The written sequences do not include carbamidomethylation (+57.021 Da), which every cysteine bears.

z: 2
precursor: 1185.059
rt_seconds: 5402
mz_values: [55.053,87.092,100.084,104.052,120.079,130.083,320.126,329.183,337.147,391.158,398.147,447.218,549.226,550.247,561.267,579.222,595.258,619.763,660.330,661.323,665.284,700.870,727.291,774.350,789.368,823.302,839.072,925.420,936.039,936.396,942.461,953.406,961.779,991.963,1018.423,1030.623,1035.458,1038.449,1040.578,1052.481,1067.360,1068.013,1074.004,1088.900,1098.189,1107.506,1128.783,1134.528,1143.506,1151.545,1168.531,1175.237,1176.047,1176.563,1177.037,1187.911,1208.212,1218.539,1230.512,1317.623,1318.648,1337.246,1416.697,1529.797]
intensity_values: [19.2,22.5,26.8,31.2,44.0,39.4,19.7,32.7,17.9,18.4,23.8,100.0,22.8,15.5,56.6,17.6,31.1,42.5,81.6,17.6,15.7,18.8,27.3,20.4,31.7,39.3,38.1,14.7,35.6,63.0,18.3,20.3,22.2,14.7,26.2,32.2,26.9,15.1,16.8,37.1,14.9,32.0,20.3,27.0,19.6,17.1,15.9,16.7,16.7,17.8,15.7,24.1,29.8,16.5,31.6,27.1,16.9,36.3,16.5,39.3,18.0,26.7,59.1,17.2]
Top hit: GFDQFMNLVVDNTVEVNGNEK
Chance of being right: 0.99
Modifications: none; Elemental formula: C102H157N27O36S; Monoisotopic mass: 2368.1005 Da; Bond coverage: 10 of 20; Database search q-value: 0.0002; Source protein: Small nuclear ribonucleoprotein G (L484_019147, W9RGQ3); Residues: 34-54; Measured neutral mass: 2368.103 Da
Explained peaks: 104.052 -> imm M, 120.079 -> imm F, 320.126 -> b3, 391.158 -> internal FDQ, 447.218 -> y4, 561.267 -> y5, 595.258 -> b5, 660.330 -> y6, 789.368 -> y7, 823.302 -> b7-NH3, 925.420 -> a8, 936.396 -> b8-NH3, 953.406 -> b8, 1035.458 -> b9-NH3, 1052.481 -> b9, 1074.004 -> y19-H2O(2+), 1134.528 -> b10-NH3, 1151.545 -> b10, 1176.047 -> p-H2O(2+), 1176.563 -> p-NH3(2+), 1218.539 -> y11, 1317.623 -> y12, 1416.697 -> y13, 1529.797 -> y14

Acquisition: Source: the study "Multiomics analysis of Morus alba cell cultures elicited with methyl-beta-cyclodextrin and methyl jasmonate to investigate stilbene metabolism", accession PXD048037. Organism of origin: Morus alba. Sample conditions: material: suspension culture cells; extract: total protein, phenol extraction, tryptic digest. Enzyme used for proteolysis: trypsin. Acquisition details: instrument 6550 iFunnel Q-TOF LC/MS, fragmentation CID.